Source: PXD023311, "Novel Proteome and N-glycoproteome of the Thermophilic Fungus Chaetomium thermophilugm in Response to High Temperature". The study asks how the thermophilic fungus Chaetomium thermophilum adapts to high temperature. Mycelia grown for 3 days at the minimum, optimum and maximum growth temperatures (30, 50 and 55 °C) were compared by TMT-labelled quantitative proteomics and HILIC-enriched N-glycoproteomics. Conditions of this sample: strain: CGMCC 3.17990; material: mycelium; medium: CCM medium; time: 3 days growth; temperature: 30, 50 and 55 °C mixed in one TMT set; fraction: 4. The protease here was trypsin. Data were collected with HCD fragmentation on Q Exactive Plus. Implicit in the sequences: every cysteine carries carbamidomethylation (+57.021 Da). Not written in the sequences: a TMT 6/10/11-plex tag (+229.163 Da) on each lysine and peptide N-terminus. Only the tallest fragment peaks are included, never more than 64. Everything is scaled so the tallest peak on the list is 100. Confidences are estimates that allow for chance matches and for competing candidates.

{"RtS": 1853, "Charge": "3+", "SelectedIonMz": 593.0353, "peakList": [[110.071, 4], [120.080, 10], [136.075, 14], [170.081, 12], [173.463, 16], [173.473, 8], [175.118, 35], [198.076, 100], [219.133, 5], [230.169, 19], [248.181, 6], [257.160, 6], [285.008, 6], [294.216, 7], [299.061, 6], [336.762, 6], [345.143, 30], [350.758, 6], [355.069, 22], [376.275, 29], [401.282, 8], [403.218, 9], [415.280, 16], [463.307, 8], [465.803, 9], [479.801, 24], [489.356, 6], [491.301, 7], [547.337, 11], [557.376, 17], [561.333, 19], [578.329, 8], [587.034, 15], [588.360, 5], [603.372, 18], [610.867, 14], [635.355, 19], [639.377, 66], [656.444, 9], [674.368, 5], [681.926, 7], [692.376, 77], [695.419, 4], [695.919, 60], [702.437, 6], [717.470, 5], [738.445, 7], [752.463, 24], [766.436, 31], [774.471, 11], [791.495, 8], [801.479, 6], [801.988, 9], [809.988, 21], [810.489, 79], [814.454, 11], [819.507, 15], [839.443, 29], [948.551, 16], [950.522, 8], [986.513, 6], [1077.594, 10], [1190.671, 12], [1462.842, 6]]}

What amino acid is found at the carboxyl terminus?
Arginine, symbol R.

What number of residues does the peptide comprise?
A total of 11 residues.

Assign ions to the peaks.
175.118  y1 +R
557.376  y5
656.444  y6 +V
819.507  y7 +Y
948.551  y8 +E
1077.594  y9 +E
1190.671  y10 +L
294.216  b1++ +K
350.758  b2++ +L
415.280  b3++ +E
479.801  b4++ +E
561.333  b5++ +Y
610.867  b6++ +V
639.377  b7++ +G
695.919  b8++ +L
752.463  b9++ +L
801.988  b10++ +V
257.160  y2-NH3
587.034  prec-H2O+++
136.075  imm(Y)
230.169  cleaved tag

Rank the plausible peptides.
KLEEYVGLLVR
Conf.: 0.99

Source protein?
Uncharacterized protein (CTHT_0012600, G0S175, Chaetomium thermophilum), residues 233 to 243.

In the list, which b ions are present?
b1, b2, b3, b4, b5, b6, b7, b8, b9 and b10.

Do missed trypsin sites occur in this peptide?
n = 1; after K1.

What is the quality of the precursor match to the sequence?
The m/z calculates to 593.0378, so the error is -4.2 ppm.